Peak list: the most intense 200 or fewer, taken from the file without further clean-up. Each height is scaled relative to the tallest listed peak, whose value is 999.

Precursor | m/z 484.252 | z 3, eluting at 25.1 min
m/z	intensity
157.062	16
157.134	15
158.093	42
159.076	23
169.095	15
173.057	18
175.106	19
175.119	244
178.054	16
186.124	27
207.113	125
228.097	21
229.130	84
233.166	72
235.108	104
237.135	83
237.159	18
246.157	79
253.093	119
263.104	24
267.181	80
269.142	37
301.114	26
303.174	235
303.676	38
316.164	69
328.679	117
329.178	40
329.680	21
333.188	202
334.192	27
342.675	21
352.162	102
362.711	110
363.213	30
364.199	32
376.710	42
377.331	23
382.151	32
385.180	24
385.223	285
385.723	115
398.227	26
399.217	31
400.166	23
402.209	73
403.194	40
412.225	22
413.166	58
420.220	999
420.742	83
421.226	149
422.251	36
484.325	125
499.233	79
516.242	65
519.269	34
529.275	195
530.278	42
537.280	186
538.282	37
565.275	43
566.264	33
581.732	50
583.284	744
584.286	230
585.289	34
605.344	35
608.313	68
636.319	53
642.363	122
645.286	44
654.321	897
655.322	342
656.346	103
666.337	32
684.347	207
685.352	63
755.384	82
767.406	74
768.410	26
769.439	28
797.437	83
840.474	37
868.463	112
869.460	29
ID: GKVHDFIAYSSAR [very strong, 99%]
Modified residues: none; Formula: C65H99N19O19; Bond coverage: 10 of 12
Peak labels:
y1 +R	175.119
y2 +A	246.157
y3 +S	333.188
y4 +S	420.220
y5 +Y	583.284
y6 +A	654.321
y7 +I	767.406
b2 +GK	186.124
b4 +VH	422.251
b5 +D	537.280
b5^2+	269.142
b6 +F	684.347
b6^2+	342.675
b7 +I	797.437
b7^2+	399.217
b8 +A	868.463
y1-17	158.093
y2-17	229.130
y3-17	316.164
y4-18	402.209
y4-17	403.194
y5-18	565.275
b2-17	169.095
b3-18	267.181
b5-18	519.269
b6-18	666.337
a7	769.439
a8	840.474
internal SA	159.076
internal AY-28	207.113
internal AY	235.108
internal VH	237.135
internal HD	253.093
internal DF	263.104
internal VHD	352.162
internal VHDF	499.233
y3 isotope	334.192
y4 isotope	421.226
b5 isotope	538.282
y5 isotope	584.286
y5 2nd isotope	585.289
y6 isotope	655.322
b6 isotope	685.352
y7 isotope	768.410
b8 isotope	869.460

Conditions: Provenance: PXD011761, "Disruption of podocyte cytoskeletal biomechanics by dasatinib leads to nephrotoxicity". Taxon: Mus musculus. Lysates were immunoprecipitated with anti-phosphotyrosine beads, run on SDS-PAGE and digested in-gel with trypsin. Peptides were separated on a nanoLC C18 column (205 min gradient) and analysed on a Q Exactive in positive mode with data-dependent MS/MS. Sample conditions: strain: conditionally immortalized mouse podocyte line; material: differentiated podocytes (cultured cells); treatment: dasatinib; dose: 2 µM; time: 1 h treatment; extract: phosphotyrosine immunoprecipitation, in-gel trypsin digest. The digesting enzyme was trypsin. MS used: Q Exactive.